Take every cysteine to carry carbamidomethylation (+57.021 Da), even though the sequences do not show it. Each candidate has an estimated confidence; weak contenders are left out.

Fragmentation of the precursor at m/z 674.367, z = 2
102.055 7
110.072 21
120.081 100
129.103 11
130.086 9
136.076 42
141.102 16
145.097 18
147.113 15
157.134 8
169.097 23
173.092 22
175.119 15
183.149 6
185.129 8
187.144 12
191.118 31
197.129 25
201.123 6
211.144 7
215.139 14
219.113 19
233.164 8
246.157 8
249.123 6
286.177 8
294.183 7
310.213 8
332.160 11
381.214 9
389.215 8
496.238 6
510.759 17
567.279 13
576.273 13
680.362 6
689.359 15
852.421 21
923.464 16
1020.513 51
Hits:
1) LTLPAYLSNEAR | 99%
Modified residues: none
Chemical formula: C60H98N16O19
Intensity explained: 41%
Backbone bonds with an ion: 8 of 11
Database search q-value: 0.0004
Residues whose order the peaks leave open: L1-T2, S8-E10
Assigned peaks: 102.055 = imm(E) | 136.076 = imm(Y) | 175.119 = y1 | 187.144 = a2 | 197.129 = b2-18 | 215.139 = b2 | 246.157 = y2 | 310.213 = b3-18 | 332.160 = PAY internal | 510.759 = y9^2 | 576.273 = y5 | 689.359 = y6 | 852.421 = y7 | 923.464 = y8 | 1020.513 = y9
Probable second peptide in the scan: FAEPTHDGYYSAIADSFK (3+), giving 147.113 = y1 | 219.113 = b2 | 294.183 = y2 | 381.214 = y3 | 496.238 = y4 | 567.279 = y5 | 680.362 = y6

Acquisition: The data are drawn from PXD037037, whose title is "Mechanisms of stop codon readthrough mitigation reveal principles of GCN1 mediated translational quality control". Species listed for the study: Caenorhabditis elegans and Homo sapiens. Enzyme used for proteolysis: trypsin. Spectra from Q Exactive HF, fragmentation method HCD.